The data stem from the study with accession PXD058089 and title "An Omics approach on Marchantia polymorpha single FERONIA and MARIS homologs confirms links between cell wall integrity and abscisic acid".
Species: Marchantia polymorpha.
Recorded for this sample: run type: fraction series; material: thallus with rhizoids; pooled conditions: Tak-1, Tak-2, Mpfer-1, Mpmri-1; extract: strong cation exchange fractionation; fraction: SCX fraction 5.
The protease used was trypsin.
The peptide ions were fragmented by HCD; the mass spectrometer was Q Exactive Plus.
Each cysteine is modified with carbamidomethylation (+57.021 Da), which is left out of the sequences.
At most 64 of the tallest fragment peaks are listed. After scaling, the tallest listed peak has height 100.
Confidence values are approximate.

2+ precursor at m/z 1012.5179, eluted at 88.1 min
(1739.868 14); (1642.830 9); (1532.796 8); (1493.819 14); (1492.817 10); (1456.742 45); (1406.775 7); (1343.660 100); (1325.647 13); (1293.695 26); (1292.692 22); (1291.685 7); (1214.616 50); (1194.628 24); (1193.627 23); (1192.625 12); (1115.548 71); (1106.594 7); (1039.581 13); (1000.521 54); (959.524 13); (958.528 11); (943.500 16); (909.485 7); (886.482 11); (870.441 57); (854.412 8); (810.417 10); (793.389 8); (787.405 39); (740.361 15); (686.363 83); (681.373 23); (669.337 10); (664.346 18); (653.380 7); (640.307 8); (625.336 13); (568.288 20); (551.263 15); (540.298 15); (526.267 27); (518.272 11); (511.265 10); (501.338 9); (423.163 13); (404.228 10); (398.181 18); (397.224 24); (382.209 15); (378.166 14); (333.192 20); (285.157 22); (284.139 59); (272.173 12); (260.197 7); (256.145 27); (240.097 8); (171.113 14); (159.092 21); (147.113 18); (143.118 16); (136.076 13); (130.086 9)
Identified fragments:
130.086: y(1)-NH3
143.118: a(2)
147.113: y(1)
159.092: immonium W
171.113: b(2)
256.145: int. PW-CO
284.139: int. PW
285.157: b(3)
333.192: y(2)
382.209: b(4)
397.224: int. PWI
398.181: int. NPW
404.228: y(3)
511.265: int. INPW
518.272: y(4)
526.267: int. PWIE
551.263: b(5)-NH3
568.288: b(5)
625.336: int. PWIEV
653.380: a(6)
664.346: b(6)-NH3
669.337: y(6)-NH3
681.373: b(6)
686.363: y(6)
740.361: int. PWIEVD
787.405: y(7)
793.389: b(7)-NH3
810.417: b(7)
870.441: y(16) 2+
886.482: y(8)
909.485: b(8)
943.500: y(9)
1000.521: y(10)
1115.548: y(11)
1214.616: y(12)
1325.647: y(13)-H2O
1343.660: y(13)
1456.742: y(14)
1642.830: y(15)
1739.868: y(16)
Peptide: GINPWIEVDGGVTPANAWK, probability 99%
Modifications: none | Theoretical neutral mass: 2023.0163 Da | Bond coverage: 16 of 18 | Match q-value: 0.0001 | Measured neutral mass: 2023.021 Da